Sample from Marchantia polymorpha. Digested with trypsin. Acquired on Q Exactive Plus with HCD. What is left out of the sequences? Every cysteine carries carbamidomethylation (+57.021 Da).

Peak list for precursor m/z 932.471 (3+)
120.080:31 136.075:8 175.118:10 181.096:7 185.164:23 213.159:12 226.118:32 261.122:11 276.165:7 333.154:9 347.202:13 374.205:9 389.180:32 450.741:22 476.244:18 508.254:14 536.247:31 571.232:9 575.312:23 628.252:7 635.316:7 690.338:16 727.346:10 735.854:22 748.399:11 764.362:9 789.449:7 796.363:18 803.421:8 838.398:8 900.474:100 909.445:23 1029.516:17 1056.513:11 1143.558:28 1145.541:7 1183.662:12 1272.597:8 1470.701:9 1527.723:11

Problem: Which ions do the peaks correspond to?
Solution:
120.080,immonium F
136.075,immonium Y
175.118,y1
185.164,a2
213.159,b2
226.118,int PQ
261.122,int PY
276.165,y2
347.202,y3
374.205,int PYI
389.180,int PQY
450.741,y8^2
476.244,y4
536.247,int PQYF
571.232,int PTENE
575.312,y5
690.338,y6
727.346,y13-17^2
735.854,y13^2
748.399,b6
764.362,y14^2
796.363,int PQYFPY
803.421,y7
900.474,y8
1029.516,y9
1143.558,y10
1272.597,y11
1470.701,y13
1527.723,y14

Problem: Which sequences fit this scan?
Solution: {"VIPQYFPYIFGPTENEPLDVEATR": "99%"}